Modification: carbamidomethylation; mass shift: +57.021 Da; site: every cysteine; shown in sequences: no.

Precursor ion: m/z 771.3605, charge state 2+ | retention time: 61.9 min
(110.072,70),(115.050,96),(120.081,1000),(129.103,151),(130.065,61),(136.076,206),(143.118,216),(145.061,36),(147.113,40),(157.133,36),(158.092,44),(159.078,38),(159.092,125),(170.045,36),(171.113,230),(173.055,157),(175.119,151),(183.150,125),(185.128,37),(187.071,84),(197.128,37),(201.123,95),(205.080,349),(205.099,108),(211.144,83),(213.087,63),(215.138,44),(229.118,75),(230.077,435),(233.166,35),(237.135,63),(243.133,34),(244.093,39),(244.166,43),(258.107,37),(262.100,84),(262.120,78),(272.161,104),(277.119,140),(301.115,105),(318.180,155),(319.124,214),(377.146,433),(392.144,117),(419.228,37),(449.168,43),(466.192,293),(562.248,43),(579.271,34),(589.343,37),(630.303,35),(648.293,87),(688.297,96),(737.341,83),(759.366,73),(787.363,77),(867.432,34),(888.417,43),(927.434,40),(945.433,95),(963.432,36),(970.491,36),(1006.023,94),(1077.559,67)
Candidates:
1. AVFEDGSVTGLFGGDA 99%
Mods: none; Chemical formula: C68H100N16O25; Calculated mass: 1540.7046 Da; Mass error: +1.2 ppm; Explained intensity: 68%
Peak annotations:
| m/z | ion |
|---|---|
| 120.081 | immonium F |
| 230.077 | internal-GGD |
| 377.146 | internal-FGGD |
| 205.080 | y2 |
| 466.192 | y5 |
| 171.113 | b2 |
| 143.118 | a2 |
| 319.124 | y4 |
| 173.055 | internal-DG |
| 318.180 | b3 |
| 277.119 | internal-FE |
| 392.144 | internal-FED |
| 301.115 | y4-H2O |
| 272.161 | internal-TGL |
| 115.050 | internal-GG |
| 688.297 | b7-H2O |
| 201.123 | internal-VT |
| 945.433 | b10-H2O |
| 187.071 | y2-H2O |
| 262.100 | y3 |
| 737.341 | y8 |
| 787.363 | b8-H2O |
| 562.248 | b5 |
| 888.417 | b9-H2O |
| 244.093 | y3-H2O |
| 419.228 | internal-TGLF |
| 145.061 | internal-GS |
| 963.432 | b10 |
| 579.271 | y6 |

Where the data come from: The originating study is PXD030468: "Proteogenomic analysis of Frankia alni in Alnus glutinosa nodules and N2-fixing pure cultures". Sample organism: Frankia alni. Protein digestion was performed with trypsin. The experiment used Q Exactive HF as its mass spectrometer.